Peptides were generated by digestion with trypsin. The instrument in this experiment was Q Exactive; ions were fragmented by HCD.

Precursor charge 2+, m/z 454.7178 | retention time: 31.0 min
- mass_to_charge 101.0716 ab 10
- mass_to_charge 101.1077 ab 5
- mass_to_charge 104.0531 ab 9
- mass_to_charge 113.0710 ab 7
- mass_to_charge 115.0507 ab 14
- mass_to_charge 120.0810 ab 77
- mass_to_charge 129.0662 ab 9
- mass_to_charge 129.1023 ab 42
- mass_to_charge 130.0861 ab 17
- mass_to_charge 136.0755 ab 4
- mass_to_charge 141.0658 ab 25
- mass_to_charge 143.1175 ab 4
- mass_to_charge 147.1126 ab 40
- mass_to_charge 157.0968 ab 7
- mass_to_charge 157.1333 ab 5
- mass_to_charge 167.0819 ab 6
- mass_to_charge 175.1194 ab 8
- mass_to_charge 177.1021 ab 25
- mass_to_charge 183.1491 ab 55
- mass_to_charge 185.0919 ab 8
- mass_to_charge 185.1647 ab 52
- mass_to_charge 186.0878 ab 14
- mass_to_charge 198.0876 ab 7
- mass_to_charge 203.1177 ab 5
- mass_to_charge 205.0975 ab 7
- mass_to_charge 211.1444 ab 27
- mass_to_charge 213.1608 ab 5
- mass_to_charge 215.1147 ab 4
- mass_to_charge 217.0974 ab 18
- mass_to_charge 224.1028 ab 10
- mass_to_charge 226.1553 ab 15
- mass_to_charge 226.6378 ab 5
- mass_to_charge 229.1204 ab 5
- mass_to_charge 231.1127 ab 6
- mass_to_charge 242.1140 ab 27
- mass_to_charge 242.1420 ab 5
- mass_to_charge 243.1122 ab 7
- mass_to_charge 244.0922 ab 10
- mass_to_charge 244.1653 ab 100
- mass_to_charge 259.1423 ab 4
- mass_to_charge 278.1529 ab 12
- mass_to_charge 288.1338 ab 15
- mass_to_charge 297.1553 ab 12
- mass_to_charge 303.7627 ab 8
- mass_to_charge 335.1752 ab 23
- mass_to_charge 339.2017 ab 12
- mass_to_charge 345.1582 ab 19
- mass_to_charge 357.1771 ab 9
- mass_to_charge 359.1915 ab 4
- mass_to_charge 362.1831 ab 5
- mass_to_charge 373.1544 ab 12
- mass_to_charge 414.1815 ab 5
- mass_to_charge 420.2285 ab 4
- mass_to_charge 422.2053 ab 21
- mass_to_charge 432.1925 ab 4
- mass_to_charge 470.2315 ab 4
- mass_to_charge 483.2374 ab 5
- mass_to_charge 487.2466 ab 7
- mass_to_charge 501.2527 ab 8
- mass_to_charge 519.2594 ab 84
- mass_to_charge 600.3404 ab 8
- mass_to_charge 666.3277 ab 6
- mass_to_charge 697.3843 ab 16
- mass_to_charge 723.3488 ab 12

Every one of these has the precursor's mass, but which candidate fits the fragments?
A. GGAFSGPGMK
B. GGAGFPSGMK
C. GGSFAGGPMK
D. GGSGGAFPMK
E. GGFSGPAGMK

Candidate B, GGAGFPSGMK. Matches (b and y ions) = 7 for A, 11 for B, 3 for C, 4 for D and 4 for E.

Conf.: 99%
Ions assigned:
y1 147.1126
y2 278.1529
y3 335.1752
y4 422.2053
y5 519.2594
y6 666.3277
y7 723.3488
y7 2+ 362.1831
b2 115.0507
b3 186.0878
b4 243.1122
y1-H2O 129.1023
y1-NH3 130.0861
y5-H2O 501.2527
a4 215.1147
internal-PSG-H2O 224.1028
internal-PSG 242.1140
internal-PSGM 373.1544
imm. K 101.1077
imm. M 104.0531
imm. F 120.0810